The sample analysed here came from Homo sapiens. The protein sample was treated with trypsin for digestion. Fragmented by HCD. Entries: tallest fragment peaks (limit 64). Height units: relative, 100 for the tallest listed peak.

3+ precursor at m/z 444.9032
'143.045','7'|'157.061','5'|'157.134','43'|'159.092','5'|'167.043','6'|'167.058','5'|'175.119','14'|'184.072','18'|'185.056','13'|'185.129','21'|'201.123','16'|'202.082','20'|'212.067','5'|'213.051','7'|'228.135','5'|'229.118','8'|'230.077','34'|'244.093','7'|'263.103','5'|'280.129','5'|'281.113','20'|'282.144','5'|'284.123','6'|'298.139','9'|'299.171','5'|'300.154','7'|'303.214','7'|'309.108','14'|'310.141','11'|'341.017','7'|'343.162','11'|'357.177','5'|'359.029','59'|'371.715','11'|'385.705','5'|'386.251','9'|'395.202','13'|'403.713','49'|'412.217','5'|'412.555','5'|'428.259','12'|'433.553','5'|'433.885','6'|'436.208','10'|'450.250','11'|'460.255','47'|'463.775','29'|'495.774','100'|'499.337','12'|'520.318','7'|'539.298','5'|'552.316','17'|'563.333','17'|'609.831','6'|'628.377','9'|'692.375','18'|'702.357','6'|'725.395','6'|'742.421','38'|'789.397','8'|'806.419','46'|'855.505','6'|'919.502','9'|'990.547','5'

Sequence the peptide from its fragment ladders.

With a charge of 3+, the precursor at m/z 444.9032 amounts to 1331.688 Da as a neutral molecule.

For the y series, read from the C-terminus and start from water plus a proton (19.018):
y1 175.119: +156.101 = R
y2 303.214: +128.095 = K
y3 450.250: +147.036 = M(+15.99)
y4 563.333: +113.083 = L/I
y5 692.375: +129.042 = E
y6 806.419: +114.044 = N
y7 919.502: +113.083 = L/I
y8 990.547: +71.045 = A
Difference between MH+ and the last y ion: 342.15 = an unresolved gap

Beginning at a proton (1.007), read the b ions from the N-terminus:
b2 230.077: +229.070 = a gap (could be D + N, in either order)
b3 343.162: +113.085 = L/I

That gives [229.070 Da]LALNELM(ox)KR; these steps do not settle the rest. L is written for L/I.

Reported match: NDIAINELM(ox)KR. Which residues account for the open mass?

- ND: calculated 229.070, observed 229.070
Whole peptide: calculated 1331.687 Da, measured 1331.688.

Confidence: near certain, 99%
Matched peaks: y8²⁺ = 495.774, y6²⁺ = 403.713, y7²⁺ = 460.255, y6 = 806.419, int. IA-CO = 157.134, y6-CH4SO = 742.421, b2 = 230.077, y8-CH4SO²⁺ = 463.775, int. IA = 185.129, a2 = 202.082, y5 = 692.375, y4 = 563.333, y9²⁺ = 552.316, int. DI-CO = 201.123, y1 = 175.119, y6-NH3²⁺ = 395.202, y4-CH4SO = 499.337, y7-CH4SO²⁺ = 428.259, b3 = 343.162, y3 = 450.250, y6-CH4SO²⁺ = 371.715, y5-CH4SO = 628.377, y7 = 919.502, y3-CH4SO = 386.251, y6-NH3 = 789.397, int. DI = 229.118, b2-NH3 = 213.051, y2 = 303.214, int. NE = 244.093, y9-CH4SO²⁺ = 520.318, int. DIA = 300.154, y7-CH4SO = 855.505, y10²⁺ = 609.831, b2-H2O = 212.067, int. AIN = 299.171, int. INE = 357.177, int. IN = 228.135, y8 = 990.547